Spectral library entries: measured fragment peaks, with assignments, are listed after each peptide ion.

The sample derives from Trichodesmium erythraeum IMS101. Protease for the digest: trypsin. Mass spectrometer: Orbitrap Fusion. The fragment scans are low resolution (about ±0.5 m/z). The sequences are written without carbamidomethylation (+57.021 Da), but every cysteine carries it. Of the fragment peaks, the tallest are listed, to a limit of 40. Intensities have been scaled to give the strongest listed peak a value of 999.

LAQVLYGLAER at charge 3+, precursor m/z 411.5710
130.26 77
136.08 999 imm Y
137.04 131
143.10 140
146.99 78
157.12 98 a2+ or y1-H2O+
158.08 92
173.07 96
175.05 460 y1+
185.09 158 b2+
200.14 169
201.15 125
213.19 70
224.13 67
227.18 75
228.11 154
269.13 95
287.14 130 y2-NH3+
304.23 71 y2+
313.11 523 b3+
314.21 147
323.11 70
333.05 87
334.14 117
340.08 71
341.14 105
358.18 135 y3-NH3+
375.20 395 y3+
376.20 164
384.24 85 a4+
394.16 68 b4-H2O+
395.21 80 b4-NH3+
488.25 176 y4+
497.33 85
545.29 851 y5+
546.27 412 y5+ isotope
547.27 100
708.34 306 y6+
709.34 216
821.41 109 y7+
Probability correct: 99%

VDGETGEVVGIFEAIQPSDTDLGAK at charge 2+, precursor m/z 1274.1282
275.22 89 y3+
286.14 68
288.16 130
348.19 77
385.19 74
387.21 99
388.30 210 y4+
401.18 83 b4+
503.32 92 y5+
516.22 177
518.33 72
571.22 113
573.27 87
589.22 162
604.32 179 y6+
627.24 68
670.23 166 b7-H2O+
688.32 210 b7+
689.27 89 b7+ isotope
719.34 72 y7+
742.35 69
757.35 98
769.32 99 b8-H2O+
787.39 154 b8+
788.39 71
885.39 106 y9-H2O+
903.46 999 y9+
904.44 493 y9+ isotope
905.41 119
1013.48 104 y10-H2O+
1014.45 343 y10-NH3+ or y20-H2O++
1015.45 175
1031.46 73 y10+
1144.54 84 y11+
1145.53 77 y11+ isotope
1215.62 81 y12+
1491.63 80 y14+
1492.71 87 y14+ isotope
1661.79 91 y16+
1662.72 70 y16+ isotope
Probability correct: 99%